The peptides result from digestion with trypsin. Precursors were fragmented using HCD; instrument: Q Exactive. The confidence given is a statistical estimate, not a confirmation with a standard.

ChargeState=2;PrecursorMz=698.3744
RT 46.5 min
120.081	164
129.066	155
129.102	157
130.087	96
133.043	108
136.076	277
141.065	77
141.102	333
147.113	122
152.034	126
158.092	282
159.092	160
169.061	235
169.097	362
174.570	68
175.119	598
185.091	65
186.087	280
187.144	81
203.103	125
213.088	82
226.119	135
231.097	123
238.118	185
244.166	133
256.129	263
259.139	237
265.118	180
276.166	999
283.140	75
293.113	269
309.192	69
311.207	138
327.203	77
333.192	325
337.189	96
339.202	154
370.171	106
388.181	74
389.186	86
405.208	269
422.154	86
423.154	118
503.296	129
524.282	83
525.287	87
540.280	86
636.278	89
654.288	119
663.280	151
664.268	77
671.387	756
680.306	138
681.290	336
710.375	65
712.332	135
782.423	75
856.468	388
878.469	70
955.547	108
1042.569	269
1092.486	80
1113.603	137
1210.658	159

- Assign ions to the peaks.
  y1 +K (147.113), y2 +W (333.192), y4 +GI (503.296), y6 +PA (671.387), y8 +GQ (856.468), y10 +SV (1042.569), y11 +A (1113.603), y12 +P (1210.658), b2 +GQ (186.087), b3 +P (283.140), b6 +ASV (540.280), y1-18 (129.102), y1-17 (130.087), y7-17 (782.423), b2-17 (169.061), a2 (158.092), int PAG (226.119), int PAS-18 (238.118), int PAS (256.129), int PAGI (339.202), imm W (159.092)

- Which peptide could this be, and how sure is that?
  GQPASVGQPAGIWK
Confidence in the match: 99%

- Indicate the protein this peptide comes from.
  Dol-P-Man:Man(5)GlcNAc(2)-PP-Dol alpha-1,3-mannosyltransferase (Alg3, Q8K2A8), residues 9 to 22.

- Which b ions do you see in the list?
  b2, b3 and b6.

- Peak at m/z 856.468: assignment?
  m/z 856.468 corresponds to y8, i.e. the last 8 residues (GQPAGIWK), charge 1+.

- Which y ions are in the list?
  y1, y2, y4, y6, y8, y10, y11 and y12.